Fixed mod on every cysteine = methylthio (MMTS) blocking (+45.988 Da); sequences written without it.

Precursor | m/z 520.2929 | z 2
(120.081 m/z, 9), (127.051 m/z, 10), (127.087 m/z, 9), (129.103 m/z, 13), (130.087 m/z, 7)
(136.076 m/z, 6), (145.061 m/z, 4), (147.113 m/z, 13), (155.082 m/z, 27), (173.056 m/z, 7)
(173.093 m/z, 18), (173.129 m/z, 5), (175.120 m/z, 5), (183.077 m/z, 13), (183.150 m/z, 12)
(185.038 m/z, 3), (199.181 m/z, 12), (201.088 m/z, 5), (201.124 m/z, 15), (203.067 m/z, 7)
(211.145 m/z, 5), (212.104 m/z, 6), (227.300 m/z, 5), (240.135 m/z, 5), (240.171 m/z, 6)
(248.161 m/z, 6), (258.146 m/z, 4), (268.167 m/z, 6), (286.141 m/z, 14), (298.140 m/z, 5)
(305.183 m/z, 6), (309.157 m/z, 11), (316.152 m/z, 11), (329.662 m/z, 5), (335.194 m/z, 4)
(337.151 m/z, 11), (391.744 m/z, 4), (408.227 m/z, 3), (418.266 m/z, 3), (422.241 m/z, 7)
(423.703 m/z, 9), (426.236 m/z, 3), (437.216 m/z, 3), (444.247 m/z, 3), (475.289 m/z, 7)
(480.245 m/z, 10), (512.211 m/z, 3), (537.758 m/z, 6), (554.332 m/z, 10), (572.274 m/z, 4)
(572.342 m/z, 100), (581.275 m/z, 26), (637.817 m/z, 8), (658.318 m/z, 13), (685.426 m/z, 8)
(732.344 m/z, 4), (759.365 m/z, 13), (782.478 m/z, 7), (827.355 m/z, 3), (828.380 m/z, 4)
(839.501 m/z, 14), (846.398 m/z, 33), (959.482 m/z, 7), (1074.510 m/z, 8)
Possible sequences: {"EAGPLPGLGTK": 0.99}
Elemental formula: C46H78N12O15; Calculated mass: 1038.5710 Da; Intensity explained: 40%; Backbone bonds with an ion: 9 of 10; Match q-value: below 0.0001; Residues the ladder does not order: E1-A2
Ions assigned:
129.103	y1-H2O
130.087	y1-NH3
147.113	y1
173.093	a2
183.077	b2-H2O
201.088	b2
248.161	y2
268.167	GPL internal
305.183	y3
337.151	b4-H2O
391.744	y8²⁺
418.266	y4
426.236	PGLGT internal
475.289	y5
554.332	y6-H2O
572.342	y6
685.426	y7
782.478	y8
839.501	y9

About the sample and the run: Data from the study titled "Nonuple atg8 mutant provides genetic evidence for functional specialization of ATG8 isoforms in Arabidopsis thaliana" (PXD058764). The specimen is from Arabidopsis thaliana. The sample: strain: Col-0; material: seedlings, 7-day-old; extract: streptavidin pull-down of biotinylated proteins, on-bead trypsin digest. Digestion was done with trypsin. MS instrument: Orbitrap Exploris 480 | fragmentation: HCD.